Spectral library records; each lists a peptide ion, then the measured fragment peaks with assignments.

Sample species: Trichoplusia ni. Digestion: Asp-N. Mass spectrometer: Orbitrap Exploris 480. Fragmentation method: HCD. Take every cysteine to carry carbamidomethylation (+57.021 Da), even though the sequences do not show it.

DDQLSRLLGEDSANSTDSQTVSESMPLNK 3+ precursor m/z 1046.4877
120.081=46; 129.103=75 (y1-H2O); 130.086=45 (y1-NH3); 138.055=67; 144.387=32; 183.149=55 (internal PL-CO); 187.071=49 (internal GE); 187.108=44 (internal VS); 202.083=46 (internal NS); 211.144=39 (internal PL);
213.088=38; 216.098=42 (internal SQ); 217.082=34 (internal TD); 226.119=44; 244.129=44 (y2-NH3); 261.156=228 (y2); 304.115=54 (internal STD); 306.444=35; 325.188=54 (internal PLN); 328.411=33;
359.120=76 (b3); 374.239=47 (y3); 389.129=33 (internal GEDS); 400.144=32; 414.163=66; 453.284=51 (y4-H2O); 454.263=44 (y4-NH3); 471.293=1000 (y4); 472.165=37; 472.205=41 (b4);
574.212=46; 602.335=102 (y5); 656.812=42 (b12-NH3 2+); 661.250=46; 689.364=157 (y6); 715.337=100 (b6); 818.410=126 (y7); 828.423=145 (b7); 905.440=498 (y8); 913.511=89 (a8);
941.507=532 (b8); 998.529=151 (b9); 1004.512=220 (y9); 1007.924=39; 1058.474=50 (b20-H2O 2+); 1105.555=234 (y10); 1127.569=225 (b10); 1233.619=57 (y11); 1242.596=180 (b11); 1320.647=100 (y12);
1329.631=94 (b12); 1372.672=74 (a13); 1400.665=205 (b13); 1435.671=42 (y13); 1514.701=175 (b14); 1536.726=54 (y14); 1601.744=66 (b15); 1624.762=48; 1685.780=40 (b16-NH3); 1703.830=43;
1817.833=76 (b17); 1818.808=43; 2586.878=42
Match confidence: 99%

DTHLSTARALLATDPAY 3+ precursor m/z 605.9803
129.103=410; 136.076=565 (imm Y); 138.048=104; 141.103=162 (internal PA-CO); 142.356=106; 146.080=103; 152.827=108; 165.055=516; 169.097=246 (internal PA); 182.081=1000 (y1);
185.130=108 (internal AL); 237.124=115; 239.066=106; 336.131=116 (b3-H2O); 354.141=526 (b3); 361.189=111; 365.755=102; 409.626=113; 467.225=186 (b4); 477.244=264 (b9 2+);
533.786=333 (b10 2+); 590.330=391 (b11 2+); 625.847=587 (b12 2+); 659.392=119; 667.368=250 (b13-H2O 2+); 697.707=115; 724.881=230 (b14-H2O 2+); 733.882=730 (b14 2+); 752.110=114; 918.436=135;
951.535=136; 1000.547=533; 1113.633=319; 1401.768=128; 1466.761=252 (b14)
Match confidence: 99%